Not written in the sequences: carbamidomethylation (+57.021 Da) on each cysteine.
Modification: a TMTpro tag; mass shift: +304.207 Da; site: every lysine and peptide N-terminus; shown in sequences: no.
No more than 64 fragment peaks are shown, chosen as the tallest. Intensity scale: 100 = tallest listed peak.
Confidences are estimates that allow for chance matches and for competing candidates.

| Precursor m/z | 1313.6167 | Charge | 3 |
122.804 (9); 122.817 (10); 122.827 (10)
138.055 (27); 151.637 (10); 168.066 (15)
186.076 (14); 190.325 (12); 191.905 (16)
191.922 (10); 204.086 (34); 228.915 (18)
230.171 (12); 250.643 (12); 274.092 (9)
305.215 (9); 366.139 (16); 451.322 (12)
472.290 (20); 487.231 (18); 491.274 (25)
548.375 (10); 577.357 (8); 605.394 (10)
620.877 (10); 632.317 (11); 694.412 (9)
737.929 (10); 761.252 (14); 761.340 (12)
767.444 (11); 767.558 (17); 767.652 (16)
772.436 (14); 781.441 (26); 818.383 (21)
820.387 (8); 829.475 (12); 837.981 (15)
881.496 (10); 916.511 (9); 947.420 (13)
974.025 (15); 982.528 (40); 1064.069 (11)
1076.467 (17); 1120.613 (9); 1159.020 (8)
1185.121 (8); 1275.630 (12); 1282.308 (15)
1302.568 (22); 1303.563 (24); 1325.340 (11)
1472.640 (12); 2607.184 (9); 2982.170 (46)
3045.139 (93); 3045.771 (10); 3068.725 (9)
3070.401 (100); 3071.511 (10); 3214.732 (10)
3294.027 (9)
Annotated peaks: y(4) (472.290), y(5) (632.317), y(7) (818.383), y(8) (947.420), y(9) (1076.467), y(11) (1302.568), b(5)++ (577.357), b(6)++ (620.877), b(7)++ (694.412), b(8)++ (737.929), b(9)++ (781.441), b(10)++ (837.981), b(11)++ (881.496), b(13)++ (982.528), b(14)++ (1064.069), b(15)++ (1120.613), b(16)++ (1185.121), y(13)-H3PO4 (1472.640), b(9)-H2O++ (772.436), b(10)-NH3++ (829.475), b(12)-NH3++ (916.511), b(13)-NH3++ (974.025), intact tag (305.215), y(11) isotope (1303.563)
Call: KISSESFSSLSSDYLETS(ph)PEEEGECPLSR
Confidence in the match: medium, 70%
Other contenders: KISSESFSSLSSDYLET(ph)SPEEEGECPLSR, very low, 25%
Protein: Guanylate cyclase soluble subunit alpha-2 (Gucy1a2, F8VQK3)
Residues: 5-33
Species: Mus musculus

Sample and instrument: The sample originates from Mus musculus. The sample: material: whole brain; time: postnatal day 21; extract: phosphopeptide immunoaffinity enrichment. Enzyme: trypsin. How were the spectra acquired? On Orbitrap Fusion, using HCD.